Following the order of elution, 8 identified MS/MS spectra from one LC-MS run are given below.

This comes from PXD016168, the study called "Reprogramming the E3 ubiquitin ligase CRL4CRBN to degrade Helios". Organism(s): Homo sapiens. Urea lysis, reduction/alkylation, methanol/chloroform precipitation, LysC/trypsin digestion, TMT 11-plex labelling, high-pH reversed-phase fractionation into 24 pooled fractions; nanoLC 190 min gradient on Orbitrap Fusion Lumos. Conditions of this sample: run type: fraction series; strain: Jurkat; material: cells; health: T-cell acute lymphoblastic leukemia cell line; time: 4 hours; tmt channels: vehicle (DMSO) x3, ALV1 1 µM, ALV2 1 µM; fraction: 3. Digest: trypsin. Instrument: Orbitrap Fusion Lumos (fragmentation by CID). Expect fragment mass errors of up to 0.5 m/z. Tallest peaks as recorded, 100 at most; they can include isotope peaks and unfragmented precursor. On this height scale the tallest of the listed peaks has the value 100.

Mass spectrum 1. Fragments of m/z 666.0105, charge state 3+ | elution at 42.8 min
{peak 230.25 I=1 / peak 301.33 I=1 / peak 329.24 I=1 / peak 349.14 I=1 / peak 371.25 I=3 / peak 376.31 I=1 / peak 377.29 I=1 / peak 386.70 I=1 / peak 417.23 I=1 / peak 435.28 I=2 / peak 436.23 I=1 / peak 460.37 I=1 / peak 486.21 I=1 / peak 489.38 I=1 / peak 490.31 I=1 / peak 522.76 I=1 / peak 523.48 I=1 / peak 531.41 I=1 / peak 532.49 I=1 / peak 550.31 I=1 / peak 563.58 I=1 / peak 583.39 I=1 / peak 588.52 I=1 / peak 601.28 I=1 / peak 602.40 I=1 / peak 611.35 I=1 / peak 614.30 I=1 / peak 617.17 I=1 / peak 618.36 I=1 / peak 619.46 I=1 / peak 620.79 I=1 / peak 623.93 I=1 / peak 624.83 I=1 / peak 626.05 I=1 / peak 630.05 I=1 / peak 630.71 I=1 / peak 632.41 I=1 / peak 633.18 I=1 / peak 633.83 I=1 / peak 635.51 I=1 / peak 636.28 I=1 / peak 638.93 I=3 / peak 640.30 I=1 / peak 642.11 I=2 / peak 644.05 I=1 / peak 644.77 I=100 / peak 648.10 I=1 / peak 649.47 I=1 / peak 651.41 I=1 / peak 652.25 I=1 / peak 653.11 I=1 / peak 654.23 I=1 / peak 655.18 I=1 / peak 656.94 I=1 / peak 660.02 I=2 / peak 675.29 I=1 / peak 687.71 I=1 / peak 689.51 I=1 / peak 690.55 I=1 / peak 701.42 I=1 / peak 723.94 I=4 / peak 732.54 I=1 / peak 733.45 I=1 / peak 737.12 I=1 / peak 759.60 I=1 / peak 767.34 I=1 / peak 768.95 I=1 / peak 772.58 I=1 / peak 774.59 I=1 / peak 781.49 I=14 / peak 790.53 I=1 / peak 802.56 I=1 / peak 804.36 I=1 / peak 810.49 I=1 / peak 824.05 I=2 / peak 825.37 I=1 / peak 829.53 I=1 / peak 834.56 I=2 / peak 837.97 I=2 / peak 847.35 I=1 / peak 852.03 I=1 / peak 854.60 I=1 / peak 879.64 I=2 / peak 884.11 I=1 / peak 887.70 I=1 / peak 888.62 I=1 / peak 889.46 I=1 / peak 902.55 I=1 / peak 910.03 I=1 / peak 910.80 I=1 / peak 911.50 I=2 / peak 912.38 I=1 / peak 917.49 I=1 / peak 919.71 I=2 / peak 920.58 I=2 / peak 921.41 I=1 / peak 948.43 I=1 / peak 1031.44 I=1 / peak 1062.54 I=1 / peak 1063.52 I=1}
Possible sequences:
  [+229.1629]-VMATTGGTNLRDDIM[+15.9949]R (90%)
What each peak is:
mz,ion
435.28,y(3)
436.23,y(3) isotope
723.94,b(12)++
781.49,b(13)++
834.56,y(15)++
911.50,b(15)++

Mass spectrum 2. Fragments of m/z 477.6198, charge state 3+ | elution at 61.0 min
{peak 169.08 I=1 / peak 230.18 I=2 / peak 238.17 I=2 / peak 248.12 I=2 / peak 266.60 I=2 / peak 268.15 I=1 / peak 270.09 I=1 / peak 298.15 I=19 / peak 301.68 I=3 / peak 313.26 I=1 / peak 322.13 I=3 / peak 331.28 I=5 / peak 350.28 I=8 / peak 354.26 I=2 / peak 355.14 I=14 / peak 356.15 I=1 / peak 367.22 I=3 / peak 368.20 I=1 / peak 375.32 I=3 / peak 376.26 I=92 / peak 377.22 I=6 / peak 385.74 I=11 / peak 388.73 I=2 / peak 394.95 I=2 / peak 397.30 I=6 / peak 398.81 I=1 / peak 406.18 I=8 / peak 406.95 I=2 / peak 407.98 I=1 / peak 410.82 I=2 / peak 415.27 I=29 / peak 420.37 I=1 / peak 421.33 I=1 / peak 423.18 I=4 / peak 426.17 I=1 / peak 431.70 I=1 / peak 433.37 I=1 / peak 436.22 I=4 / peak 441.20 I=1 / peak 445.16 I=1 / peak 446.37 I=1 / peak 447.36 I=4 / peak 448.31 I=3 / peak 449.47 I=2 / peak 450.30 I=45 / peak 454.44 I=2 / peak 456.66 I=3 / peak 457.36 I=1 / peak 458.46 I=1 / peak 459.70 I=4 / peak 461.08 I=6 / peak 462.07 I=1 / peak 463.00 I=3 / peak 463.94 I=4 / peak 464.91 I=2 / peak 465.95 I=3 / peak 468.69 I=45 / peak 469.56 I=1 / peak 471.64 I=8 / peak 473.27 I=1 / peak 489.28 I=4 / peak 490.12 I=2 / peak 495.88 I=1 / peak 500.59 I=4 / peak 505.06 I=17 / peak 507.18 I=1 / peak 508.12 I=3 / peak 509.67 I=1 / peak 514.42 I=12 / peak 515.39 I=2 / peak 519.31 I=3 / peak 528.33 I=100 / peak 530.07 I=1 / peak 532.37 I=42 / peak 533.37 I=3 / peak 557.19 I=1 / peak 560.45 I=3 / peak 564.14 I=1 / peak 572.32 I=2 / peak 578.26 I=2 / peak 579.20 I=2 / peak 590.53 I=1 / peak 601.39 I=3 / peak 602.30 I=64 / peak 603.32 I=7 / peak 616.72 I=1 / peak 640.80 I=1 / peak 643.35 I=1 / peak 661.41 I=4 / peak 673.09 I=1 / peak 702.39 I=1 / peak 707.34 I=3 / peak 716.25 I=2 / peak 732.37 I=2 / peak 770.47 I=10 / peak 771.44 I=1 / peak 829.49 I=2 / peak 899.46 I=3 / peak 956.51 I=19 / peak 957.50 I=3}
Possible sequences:
  [+229.1629]-QMLPAEGVK[+229.1629] (99%)
What each peak is:
mz,ion
238.17,y(2)++
331.28,y(4)++
350.28,b(4)++
376.26,y(1)
377.22,y(1) isotope
385.74,b(5)++
415.27,y(6)++
450.30,b(6)++
489.28,b(2)
514.42,y(3)-H2O
515.39,y(3)-H2O isotope
519.31,b(8)-H2O++
528.33,b(8)++
532.37,y(3)
533.37,y(3) isotope
602.30,b(3)
603.32,b(3) isotope
661.41,y(4)
770.47,b(5)
771.44,b(5) isotope
829.49,y(6)
899.46,b(6)
956.51,b(7)
957.50,b(7) isotope

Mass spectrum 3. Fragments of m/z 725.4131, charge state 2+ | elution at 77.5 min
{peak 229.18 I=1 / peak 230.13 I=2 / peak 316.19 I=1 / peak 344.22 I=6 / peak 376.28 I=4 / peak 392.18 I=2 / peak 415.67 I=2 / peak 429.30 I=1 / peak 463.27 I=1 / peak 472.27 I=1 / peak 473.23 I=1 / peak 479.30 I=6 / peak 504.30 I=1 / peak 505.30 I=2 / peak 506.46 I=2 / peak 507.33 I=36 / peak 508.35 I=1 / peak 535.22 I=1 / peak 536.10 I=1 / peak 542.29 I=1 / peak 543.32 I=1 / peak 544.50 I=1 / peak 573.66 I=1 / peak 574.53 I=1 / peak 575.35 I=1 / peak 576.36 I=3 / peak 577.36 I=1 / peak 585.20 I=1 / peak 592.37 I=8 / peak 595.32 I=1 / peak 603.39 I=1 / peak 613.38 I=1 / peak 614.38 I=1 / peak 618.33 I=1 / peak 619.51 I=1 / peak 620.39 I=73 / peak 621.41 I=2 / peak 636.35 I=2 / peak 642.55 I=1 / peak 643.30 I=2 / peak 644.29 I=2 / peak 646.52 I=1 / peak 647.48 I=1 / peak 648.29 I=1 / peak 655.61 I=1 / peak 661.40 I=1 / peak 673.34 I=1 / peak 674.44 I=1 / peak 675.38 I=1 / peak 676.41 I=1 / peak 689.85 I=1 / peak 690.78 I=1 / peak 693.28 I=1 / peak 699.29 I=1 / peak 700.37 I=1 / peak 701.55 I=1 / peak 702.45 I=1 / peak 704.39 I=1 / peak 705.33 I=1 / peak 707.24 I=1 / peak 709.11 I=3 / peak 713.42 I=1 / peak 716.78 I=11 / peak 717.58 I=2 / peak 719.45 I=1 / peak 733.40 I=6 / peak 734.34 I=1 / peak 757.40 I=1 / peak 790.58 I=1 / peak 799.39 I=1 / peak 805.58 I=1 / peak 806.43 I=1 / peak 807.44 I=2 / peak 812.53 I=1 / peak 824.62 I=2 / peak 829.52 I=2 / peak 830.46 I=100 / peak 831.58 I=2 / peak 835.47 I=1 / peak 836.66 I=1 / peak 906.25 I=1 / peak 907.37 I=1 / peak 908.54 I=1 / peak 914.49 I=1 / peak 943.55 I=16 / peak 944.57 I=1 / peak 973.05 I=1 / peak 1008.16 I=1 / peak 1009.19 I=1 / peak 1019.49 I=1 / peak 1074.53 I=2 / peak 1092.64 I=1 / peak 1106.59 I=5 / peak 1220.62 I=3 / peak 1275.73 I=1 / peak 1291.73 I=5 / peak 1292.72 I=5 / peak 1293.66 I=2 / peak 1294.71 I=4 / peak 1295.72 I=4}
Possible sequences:
  [+229.1629]-NYLPPEMK[+229.1629] (99%)
What each peak is:
mz,ion
344.22,b(1)
376.28,y(1)
415.67,y(5)++
479.30,a(2)
507.33,y(2)
508.35,y(2) isotope
592.37,a(3)
620.39,b(3)
621.41,b(3) isotope
636.35,y(3)
733.40,y(4)
734.34,y(4) isotope
830.46,y(5)
831.58,y(5) isotope
943.55,y(6) or b(6)
1074.53,b(7)
1106.59,y(7)

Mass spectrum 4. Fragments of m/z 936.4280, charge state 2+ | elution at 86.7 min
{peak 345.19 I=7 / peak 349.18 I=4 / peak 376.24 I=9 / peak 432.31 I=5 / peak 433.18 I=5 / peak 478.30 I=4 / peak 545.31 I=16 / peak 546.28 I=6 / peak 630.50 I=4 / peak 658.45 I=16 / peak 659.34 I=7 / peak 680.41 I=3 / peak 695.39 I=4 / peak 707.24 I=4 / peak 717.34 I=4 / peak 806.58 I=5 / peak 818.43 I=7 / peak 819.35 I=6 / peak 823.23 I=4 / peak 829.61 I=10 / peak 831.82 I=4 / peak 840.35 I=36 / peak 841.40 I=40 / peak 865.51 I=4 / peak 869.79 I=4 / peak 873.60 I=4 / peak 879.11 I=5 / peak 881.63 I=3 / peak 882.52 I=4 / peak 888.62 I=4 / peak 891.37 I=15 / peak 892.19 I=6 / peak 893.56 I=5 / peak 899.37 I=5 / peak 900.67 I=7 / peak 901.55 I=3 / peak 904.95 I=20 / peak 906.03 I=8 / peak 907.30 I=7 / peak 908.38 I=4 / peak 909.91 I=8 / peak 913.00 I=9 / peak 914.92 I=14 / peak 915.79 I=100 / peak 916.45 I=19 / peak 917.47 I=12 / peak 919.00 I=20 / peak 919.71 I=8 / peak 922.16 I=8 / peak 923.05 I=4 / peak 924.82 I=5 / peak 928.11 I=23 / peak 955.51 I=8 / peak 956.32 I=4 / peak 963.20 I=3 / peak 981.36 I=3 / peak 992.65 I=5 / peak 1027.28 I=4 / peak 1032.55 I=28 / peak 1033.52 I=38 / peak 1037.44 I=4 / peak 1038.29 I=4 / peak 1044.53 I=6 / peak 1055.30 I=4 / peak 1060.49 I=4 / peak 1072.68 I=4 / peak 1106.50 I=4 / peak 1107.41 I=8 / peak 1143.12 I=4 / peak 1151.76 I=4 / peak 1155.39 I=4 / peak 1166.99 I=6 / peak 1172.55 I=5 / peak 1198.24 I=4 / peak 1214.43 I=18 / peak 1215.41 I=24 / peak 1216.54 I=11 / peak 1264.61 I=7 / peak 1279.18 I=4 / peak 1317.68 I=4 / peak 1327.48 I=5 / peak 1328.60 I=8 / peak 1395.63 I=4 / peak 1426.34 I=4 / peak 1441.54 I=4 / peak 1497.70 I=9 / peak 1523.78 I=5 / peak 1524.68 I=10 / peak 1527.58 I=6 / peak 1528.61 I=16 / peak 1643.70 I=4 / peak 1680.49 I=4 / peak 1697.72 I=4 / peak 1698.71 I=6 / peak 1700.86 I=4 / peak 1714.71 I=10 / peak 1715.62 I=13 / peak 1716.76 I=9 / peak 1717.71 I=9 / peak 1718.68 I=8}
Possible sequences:
  [+229.1629]-DSLIC[+57.0215]VDC[+57.0215]AMESSR (99%)
What each peak is:
mz,ion
345.19,b(1)
349.18,y(3)
432.31,b(2)
545.31,b(3)
546.28,b(3) isotope
630.50,a(4)
658.45,b(4)
659.34,b(4) isotope
680.41,y(6)
818.43,b(5)
823.23,y(7)-NH3
840.35,y(7)
917.47,b(6)
955.51,y(8)
956.32,y(8) isotope
1032.55,b(7)
1037.44,y(9)-NH3
1214.43,y(10)
1327.48,y(11)
1523.78,b(11)
1527.58,y(13)
1697.72,b(13)

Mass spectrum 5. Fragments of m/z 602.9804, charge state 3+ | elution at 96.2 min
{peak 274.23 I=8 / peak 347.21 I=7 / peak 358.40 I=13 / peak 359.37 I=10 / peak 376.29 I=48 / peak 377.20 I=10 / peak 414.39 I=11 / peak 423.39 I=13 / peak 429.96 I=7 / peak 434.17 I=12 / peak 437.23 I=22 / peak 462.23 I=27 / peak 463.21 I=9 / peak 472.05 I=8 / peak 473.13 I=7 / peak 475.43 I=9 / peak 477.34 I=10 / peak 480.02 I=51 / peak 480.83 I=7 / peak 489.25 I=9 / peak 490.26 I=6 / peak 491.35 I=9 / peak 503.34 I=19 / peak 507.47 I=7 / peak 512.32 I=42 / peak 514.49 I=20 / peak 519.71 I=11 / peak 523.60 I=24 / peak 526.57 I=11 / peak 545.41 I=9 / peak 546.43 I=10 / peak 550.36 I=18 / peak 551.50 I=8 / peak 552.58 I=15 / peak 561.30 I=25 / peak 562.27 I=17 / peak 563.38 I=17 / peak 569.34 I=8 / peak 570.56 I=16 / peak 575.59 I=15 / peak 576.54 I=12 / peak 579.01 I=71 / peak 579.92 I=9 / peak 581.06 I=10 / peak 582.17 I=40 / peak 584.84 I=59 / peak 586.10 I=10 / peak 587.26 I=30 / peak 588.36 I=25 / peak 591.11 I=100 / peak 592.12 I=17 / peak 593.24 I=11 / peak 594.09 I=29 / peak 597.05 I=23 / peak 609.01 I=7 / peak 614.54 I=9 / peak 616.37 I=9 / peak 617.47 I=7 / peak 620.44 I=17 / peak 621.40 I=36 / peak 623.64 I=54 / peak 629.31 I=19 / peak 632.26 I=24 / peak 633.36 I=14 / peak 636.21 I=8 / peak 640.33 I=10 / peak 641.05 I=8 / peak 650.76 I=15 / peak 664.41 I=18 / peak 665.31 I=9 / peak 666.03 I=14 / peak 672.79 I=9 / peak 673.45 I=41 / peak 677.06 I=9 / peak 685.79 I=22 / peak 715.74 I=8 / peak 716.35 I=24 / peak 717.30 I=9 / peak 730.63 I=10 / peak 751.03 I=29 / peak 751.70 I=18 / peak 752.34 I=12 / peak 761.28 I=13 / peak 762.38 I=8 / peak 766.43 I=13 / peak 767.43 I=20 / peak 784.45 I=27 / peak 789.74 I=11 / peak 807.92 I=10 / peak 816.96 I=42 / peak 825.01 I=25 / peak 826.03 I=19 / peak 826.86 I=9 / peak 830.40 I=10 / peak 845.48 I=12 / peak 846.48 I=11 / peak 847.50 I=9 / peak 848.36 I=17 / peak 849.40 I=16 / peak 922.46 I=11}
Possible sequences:
  [+229.1629]-SEFASGNTYALYVR (90%)
What each peak is:
mz,ion
274.23,y(2)
437.23,y(3)
512.32,b(8)++
550.36,y(4)
551.50,y(4) isotope
584.84,b(9)-H2O++
621.40,y(5)
629.31,b(10)++
664.41,b(4)
665.31,b(4) isotope
767.43,b(12)++ or y(6)-NH3
784.45,y(6)
816.96,b(13)++
922.46,b(7)

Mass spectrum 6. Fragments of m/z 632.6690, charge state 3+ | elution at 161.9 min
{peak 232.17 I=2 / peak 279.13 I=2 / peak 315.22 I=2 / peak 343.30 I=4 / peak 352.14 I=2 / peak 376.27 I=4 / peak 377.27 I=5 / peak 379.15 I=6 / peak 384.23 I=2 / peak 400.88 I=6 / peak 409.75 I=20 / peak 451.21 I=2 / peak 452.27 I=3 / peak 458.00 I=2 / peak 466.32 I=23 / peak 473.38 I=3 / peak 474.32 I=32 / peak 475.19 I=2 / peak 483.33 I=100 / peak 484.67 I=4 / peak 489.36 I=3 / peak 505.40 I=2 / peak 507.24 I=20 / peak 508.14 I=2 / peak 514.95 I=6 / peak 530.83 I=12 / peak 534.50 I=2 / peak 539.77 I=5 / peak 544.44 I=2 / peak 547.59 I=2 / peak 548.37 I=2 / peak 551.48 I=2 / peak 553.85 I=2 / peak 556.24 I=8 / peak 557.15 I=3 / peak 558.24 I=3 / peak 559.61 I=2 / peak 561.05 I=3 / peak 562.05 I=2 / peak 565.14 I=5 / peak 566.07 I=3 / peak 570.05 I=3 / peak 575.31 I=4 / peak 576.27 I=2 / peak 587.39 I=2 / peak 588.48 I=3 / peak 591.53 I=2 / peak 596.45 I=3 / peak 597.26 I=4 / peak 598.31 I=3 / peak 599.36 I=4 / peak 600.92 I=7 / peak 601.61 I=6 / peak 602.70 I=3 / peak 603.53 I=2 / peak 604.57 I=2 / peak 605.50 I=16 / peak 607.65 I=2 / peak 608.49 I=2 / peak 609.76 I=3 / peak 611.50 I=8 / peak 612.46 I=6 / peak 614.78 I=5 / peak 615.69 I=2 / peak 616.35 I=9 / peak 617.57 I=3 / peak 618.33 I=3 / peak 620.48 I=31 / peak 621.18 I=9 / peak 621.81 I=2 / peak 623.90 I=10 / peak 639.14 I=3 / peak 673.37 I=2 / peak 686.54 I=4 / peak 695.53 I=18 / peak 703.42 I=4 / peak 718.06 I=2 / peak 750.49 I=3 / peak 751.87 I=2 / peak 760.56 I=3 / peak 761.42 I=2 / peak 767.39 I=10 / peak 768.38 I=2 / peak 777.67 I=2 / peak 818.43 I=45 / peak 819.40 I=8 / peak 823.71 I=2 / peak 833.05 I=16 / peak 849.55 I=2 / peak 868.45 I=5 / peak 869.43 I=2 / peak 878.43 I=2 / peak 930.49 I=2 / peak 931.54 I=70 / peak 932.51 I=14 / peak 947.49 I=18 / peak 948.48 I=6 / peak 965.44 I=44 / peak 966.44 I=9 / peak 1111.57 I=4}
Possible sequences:
  [+229.1629]-FPTQDLPTFIQM[+15.9949]GR (99%)
What each peak is:
mz,ion
232.17,y(2)
377.27,b(1)
379.15,y(3)
409.75,b(5)++
466.32,b(6)++
474.32,b(2)
475.19,b(2) isotope
483.33,y(8)++
507.24,y(4)
508.14,y(4) isotope
530.83,y(9)-H2O++
539.77,y(9)++
575.31,b(3)
597.26,y(10)++
620.48,y(5)
695.53,b(10)++
703.42,b(4)
767.39,y(6)
768.38,y(6) isotope
818.43,b(5)
819.40,b(5) isotope
833.05,b(12)++
868.45,y(7)
869.43,y(7) isotope
931.54,b(6)
932.51,b(6) isotope
947.49,y(8)-H2O
965.44,y(8)
966.44,y(8) isotope
1111.57,b(8)-H2O

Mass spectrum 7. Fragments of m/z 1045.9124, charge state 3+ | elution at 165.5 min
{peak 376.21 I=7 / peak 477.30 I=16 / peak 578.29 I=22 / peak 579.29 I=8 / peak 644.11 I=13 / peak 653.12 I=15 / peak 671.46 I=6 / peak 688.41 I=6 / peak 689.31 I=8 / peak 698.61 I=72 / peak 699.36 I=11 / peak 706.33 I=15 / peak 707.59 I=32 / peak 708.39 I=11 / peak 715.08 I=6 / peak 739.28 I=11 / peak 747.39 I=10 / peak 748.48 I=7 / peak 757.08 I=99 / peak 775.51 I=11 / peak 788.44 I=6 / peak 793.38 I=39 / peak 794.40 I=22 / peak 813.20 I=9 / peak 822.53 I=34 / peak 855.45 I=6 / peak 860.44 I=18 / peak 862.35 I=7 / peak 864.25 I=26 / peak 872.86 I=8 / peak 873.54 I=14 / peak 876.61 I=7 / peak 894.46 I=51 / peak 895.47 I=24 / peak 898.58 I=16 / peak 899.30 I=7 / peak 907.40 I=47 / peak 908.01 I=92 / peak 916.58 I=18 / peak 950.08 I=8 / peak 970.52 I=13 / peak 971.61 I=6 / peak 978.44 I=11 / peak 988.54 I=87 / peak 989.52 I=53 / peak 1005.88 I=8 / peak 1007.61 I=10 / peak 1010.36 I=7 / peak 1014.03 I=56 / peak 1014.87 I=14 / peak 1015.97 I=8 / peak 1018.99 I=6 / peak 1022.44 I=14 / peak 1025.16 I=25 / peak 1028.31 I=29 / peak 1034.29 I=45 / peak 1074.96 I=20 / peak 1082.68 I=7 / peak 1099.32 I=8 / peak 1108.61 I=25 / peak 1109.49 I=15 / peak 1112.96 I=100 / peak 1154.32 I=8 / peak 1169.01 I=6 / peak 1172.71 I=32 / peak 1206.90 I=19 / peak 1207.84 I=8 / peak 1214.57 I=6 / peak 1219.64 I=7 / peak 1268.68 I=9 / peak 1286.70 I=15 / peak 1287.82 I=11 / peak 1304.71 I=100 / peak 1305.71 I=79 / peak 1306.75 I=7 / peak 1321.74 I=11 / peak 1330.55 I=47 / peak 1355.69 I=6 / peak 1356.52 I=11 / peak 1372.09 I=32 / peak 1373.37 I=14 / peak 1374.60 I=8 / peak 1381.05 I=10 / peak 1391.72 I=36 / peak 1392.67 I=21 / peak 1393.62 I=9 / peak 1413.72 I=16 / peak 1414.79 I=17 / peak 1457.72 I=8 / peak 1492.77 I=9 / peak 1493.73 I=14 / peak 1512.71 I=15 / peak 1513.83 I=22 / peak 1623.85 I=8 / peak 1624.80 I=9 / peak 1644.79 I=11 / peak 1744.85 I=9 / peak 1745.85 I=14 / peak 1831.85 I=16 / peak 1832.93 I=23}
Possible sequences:
  [+229.1629]-TTPSATSLPQTVVMTSPVTLTSQTTK[+229.1629] (99%)
What each peak is:
mz,ion
376.21,y(1)
477.30,y(2)
578.29,y(3)
579.29,y(3) isotope
653.12,y(10)++
688.41,y(4)-H2O
689.31,y(4)-NH3
706.33,y(4)
707.59,b(12)++
757.08,b(13)++
788.44,b(6)
793.38,y(5)
794.40,y(5) isotope
822.53,b(14)++
872.86,b(15)++
894.46,y(6)
895.47,y(6) isotope
907.40,b(16)-H2O++
916.58,b(16)++
970.52,b(8)-H2O
971.61,b(8)-H2O isotope
988.54,b(8)
989.52,b(8) isotope
1007.61,y(7)
1074.96,y(18)++
1108.61,y(8)
1109.49,y(8) isotope
1286.70,y(10)-H2O or a(11)
1304.71,y(10)
1305.71,y(10) isotope
1330.55,b(24)++
1391.72,y(11)
1392.67,y(11) isotope
1413.72,b(12)
1414.79,b(12) isotope
1492.77,y(12)
1512.71,b(13)
1623.85,y(13)
1624.80,y(13) isotope
1744.85,b(15)
1831.85,b(16)

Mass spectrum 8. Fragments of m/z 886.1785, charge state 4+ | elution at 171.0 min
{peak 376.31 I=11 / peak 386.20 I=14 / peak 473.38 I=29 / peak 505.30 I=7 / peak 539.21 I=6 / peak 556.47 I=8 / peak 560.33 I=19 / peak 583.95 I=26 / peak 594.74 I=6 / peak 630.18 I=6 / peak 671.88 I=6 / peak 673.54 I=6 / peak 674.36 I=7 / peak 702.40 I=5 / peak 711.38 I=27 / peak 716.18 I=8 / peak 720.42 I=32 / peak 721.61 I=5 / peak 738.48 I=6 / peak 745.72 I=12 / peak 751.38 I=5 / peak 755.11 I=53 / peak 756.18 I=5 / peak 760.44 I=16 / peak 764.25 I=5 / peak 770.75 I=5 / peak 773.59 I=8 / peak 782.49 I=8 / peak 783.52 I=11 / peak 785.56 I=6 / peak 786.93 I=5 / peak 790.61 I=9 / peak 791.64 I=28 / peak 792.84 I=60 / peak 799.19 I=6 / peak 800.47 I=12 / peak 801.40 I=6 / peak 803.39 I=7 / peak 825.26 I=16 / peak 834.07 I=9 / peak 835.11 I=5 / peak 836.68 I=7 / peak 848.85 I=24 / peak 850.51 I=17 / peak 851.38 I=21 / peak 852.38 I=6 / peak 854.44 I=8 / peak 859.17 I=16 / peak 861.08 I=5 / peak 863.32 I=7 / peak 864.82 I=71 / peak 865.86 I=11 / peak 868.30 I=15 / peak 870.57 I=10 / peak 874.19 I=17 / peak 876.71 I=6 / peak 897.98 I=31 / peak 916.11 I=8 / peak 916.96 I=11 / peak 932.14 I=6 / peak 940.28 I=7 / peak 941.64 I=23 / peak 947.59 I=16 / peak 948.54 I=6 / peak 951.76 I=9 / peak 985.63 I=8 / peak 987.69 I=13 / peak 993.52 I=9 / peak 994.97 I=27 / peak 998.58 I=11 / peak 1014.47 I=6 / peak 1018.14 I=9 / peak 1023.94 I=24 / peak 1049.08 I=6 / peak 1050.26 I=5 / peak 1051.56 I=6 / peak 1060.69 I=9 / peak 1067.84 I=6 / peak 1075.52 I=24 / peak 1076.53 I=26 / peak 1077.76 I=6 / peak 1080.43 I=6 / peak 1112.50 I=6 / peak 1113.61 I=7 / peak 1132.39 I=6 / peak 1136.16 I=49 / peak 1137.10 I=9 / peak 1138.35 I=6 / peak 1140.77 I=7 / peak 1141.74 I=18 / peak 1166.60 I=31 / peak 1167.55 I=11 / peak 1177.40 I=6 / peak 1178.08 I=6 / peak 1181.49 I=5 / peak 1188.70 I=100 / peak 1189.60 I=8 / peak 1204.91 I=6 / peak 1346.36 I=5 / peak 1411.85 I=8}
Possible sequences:
  [+229.1629]-GASQFMGNVYHPPTYHDMLPAFMC[+57.0215]SPK[+229.1629] (99%)
What each peak is:
mz,ion
376.31,y(1)
473.38,y(2)
560.33,y(3)
583.95,y(8)++
711.38,b(11)++ or b(17)+++
720.42,y(4) or b(5)
755.11,b(18)+++
792.84,b(19)+++
825.26,b(20)+++
848.85,b(21)+++
851.38,y(5) or b(6)
859.17,b(14)++
897.98,y(21)+++ or b(22)+++
941.64,y(22)+++ or b(23)+++
994.97,b(24)+++
998.58,y(6)
1023.94,b(25)+++
1051.56,y(7)-H2O
1166.60,y(8)
1167.55,y(8) isotope
1188.70,b(19)++